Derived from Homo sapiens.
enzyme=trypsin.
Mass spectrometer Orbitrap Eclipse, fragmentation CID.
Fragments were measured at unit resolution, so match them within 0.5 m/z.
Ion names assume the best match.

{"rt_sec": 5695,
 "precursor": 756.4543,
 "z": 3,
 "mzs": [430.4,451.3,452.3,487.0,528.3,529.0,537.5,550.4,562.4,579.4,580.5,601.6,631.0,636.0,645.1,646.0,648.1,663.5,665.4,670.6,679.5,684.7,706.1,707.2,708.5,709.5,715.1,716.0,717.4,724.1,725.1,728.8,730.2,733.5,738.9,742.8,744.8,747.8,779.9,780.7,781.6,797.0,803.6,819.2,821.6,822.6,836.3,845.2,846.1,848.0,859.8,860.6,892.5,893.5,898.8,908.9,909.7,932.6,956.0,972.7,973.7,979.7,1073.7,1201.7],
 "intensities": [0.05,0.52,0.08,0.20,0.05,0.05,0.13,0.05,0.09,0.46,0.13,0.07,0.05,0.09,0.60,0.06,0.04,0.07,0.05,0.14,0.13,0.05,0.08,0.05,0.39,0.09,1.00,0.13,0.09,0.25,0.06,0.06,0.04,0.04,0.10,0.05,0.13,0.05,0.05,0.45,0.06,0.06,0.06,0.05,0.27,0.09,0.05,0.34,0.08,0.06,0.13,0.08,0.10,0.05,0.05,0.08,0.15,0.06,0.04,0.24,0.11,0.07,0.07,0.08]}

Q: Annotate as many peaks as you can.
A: 451.3 [y1] | 452.3 [y1 M+1] | 487.0 [b6 2+] | 528.3 [b7-H2O 2+] | 537.5 [b7 2+] | 562.4 [y2-NH3] | 579.4 [y2] | 580.5 [y2 M+1] | 636.0 [b9-H2O 2+] | 645.1 [b9 2+] | 679.5 [b10-H2O 2+] | 708.5 [y3] | 709.5 [y3 M+1] | 715.1 [b11-H2O 2+] | 724.1 [b11 2+] | 780.7 [b12 2+] | 803.6 [y4-H2O] | 821.6 [y4] | 822.6 [y4 M+1] | 845.2 [b13 2+] | 892.5 [y5] | 893.5 [y5 M+1] | 908.9 [b14 2+] | 972.7 [b6] | 973.7 [b6 M+1] | 979.7 [y6] | 1073.7 [b7] | 1201.7 [b8]

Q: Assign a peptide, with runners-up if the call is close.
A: [+304.2071]-SLLQLITQSSALEQK[+304.2071], 99%

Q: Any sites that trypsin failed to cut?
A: None were missed.